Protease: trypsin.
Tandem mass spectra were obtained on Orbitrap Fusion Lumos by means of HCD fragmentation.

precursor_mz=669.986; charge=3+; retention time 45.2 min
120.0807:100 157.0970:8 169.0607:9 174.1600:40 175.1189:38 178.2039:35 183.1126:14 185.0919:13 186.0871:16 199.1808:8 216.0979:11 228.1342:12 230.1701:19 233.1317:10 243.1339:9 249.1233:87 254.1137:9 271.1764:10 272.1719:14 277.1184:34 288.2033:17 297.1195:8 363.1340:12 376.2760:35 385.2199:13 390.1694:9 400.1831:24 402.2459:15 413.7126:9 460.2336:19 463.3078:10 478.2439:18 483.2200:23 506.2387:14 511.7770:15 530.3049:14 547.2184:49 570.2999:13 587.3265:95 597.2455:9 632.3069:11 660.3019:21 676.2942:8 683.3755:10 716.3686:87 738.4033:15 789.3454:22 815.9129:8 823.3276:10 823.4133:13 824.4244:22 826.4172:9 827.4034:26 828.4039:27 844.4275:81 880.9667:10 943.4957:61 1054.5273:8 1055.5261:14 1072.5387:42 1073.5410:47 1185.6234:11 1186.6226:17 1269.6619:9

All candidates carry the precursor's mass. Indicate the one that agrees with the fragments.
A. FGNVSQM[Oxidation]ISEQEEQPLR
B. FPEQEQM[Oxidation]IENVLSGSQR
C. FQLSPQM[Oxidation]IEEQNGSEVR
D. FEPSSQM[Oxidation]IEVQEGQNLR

(D)
For the b and y ions, the match counts are 2 for A, 1 for B, 1 for C and 13 for D.

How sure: firm
Peak labels: imm F at 120.0807, y5 at 587.3265, y6 at 716.3686, a2 at 249.1233, y7 at 844.4275, y8 at 943.4957, int. PSSQM[Oxidation] at 547.2184, y9 M+1 at 1073.5410, y9 at 1072.5387, y1 at 175.1189, b2 at 277.1184, y7-NH3 M+1 at 828.4039, y7-NH3 at 827.4034, int. PSSQ at 400.1831, int. PSSQM[Oxidation]I at 660.3019, y2 at 288.2033, int. GQ at 186.0871, y3 at 402.2459, y4 at 530.3049, y3-NH3 at 385.2199, y5-NH3 at 570.2999, int. PS at 185.0919, int. VQ at 228.1342, int. SQM[Oxidation] at 363.1340, y10 at 1185.6234, int. SQ at 216.0979, b7 at 823.3276, y2-NH3 at 271.1764, y7-H2O²⁺ at 413.7126, int. M[Oxidation]IE at 390.1694, y7-H2O at 826.4172, int. IE at 243.1339, int. PS-CO at 157.0970, b6 at 676.2942, y9-H2O at 1054.5273